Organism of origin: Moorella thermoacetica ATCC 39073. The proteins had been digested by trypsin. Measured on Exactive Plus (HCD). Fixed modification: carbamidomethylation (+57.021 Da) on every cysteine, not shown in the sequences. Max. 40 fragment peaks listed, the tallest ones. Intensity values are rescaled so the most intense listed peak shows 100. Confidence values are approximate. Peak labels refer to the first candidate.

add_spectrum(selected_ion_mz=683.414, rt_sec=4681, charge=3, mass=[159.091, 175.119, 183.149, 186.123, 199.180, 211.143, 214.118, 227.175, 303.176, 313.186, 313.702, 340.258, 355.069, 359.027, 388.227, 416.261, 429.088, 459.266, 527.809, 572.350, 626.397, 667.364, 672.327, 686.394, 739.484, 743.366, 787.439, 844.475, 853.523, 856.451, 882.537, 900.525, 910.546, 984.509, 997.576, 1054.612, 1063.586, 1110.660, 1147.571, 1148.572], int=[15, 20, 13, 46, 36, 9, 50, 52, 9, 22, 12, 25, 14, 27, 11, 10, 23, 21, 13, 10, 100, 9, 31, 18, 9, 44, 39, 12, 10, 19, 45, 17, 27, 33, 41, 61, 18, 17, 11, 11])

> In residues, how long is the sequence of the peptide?
Its length is 20 residues.

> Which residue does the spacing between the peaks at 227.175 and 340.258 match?
The gap comes to 113.083. The residue that fits is leucine or isoleucine (L/I), residue mass 113.084.

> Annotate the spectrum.
y1 +R (175.119) | y2 +Q (303.176) | y3 +L (416.261) | y5 +PL (626.397) | y5^2 (313.702) | y6 +L (739.484) | y7 +N (853.523) | y8 +G (910.546) | y9 +S (997.576) | y10 +L (1110.660) | b2 +IL (227.175) | b3 +L (340.258) | a2 (199.180)

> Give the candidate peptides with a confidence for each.
ILLIGAGQTALSGNLPLLQR (0.99)
Probable second peptide in the scan: RGETLDALQYLTNLAVNR (3+, m/z 683.04): y3 (388.227) | y4 (459.266) | y5 (572.350) | b6 (672.327) | y6 (686.394) | b7 (743.366) | y7 (787.439) | b8 (856.451) | y8 (900.525) | b9 (984.509) | y9 (1063.586) | b10 (1147.571)